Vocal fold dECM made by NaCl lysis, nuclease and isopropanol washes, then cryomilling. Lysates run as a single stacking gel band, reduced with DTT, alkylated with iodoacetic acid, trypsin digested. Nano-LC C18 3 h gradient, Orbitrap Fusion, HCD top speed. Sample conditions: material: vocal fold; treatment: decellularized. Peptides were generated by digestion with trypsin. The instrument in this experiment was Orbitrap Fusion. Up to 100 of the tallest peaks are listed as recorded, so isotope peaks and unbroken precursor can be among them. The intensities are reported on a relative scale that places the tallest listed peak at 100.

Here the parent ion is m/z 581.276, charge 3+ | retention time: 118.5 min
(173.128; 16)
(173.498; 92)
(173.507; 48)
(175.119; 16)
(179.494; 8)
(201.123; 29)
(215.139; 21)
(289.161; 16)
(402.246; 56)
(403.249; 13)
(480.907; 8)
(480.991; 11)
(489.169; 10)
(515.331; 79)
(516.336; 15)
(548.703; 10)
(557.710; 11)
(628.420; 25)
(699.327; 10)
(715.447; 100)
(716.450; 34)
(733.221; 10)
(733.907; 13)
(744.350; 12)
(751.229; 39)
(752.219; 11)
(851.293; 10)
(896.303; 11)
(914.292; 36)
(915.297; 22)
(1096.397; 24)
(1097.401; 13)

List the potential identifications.
M[Oxidation]PC[Carboxymethyl]TEDYLSLILNR (99%)

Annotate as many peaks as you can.
173.13 = int(LS-CO), 175.12 = y1, 201.12 = int(LS), 289.16 = y2, 402.25 = y3, 403.25 = y3 iso1, 489.17 = int(PC[Carboxymethyl]TE), 515.33 = y4, 516.34 = y4 iso1, 628.42 = y5, 715.45 = y6, 716.45 = y6 iso1, 733.22 = b6-H2O, 751.23 = b6, 914.29 = b7, 915.30 = b7 iso1, 1096.40 = b9-H2O, 1097.40 = b9-H2O iso1